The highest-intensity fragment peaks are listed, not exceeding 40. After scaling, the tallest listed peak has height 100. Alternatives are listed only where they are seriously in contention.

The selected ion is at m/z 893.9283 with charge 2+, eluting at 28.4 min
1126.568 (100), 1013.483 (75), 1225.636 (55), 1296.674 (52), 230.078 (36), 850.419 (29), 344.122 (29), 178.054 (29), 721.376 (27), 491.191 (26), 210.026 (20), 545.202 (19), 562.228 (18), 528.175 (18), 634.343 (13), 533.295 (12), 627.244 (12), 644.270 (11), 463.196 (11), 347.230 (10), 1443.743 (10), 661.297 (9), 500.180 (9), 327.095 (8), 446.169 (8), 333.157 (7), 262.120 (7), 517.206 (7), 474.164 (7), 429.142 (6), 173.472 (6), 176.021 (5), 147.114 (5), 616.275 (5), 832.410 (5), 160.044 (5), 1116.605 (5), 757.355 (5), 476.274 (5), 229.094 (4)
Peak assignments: 1126.568 = y10, 1013.483 = y9, 1225.636 = y11, 1296.674 = y12, 230.078 = b2, 850.419 = y8, 344.122 = b3, 721.376 = y7, 491.191 = b4, 545.202 = b5-NH3, 562.228 = b5, 634.343 = y6, 533.295 = y5, 644.270 = b6-NH3, 463.196 = a4, 347.230 = y3, 1443.743 = y13, 661.297 = b6, 327.095 = b3-NH3, 333.157 = int. NFA, 262.120 = int. NF, 474.164 = b4-NH3, 147.114 = y1, 832.410 = y8-H2O, 757.355 = b7-NH3, 476.274 = y4, 229.094 = int. NN
Peptide call: DNNFAVLYESTGESIK, 0.99
Modified residues: none | Monoisotopic mass: 1785.8421 Da | Intensity explained: 82% | Organism: Kuenenia stuttgartiensis

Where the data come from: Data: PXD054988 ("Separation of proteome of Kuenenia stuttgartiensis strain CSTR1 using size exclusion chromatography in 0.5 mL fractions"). Species: Candidatus Kuenenia stuttgartensis. Sample details: run type: fraction series; strain: CSTR1; material: cell extract; extract: size exclusion fraction F4 (0.5 mL); fraction: F4. Digestion was done with trypsin. Fragmentation was carried out by HCD, with Orbitrap Fusion as the instrument.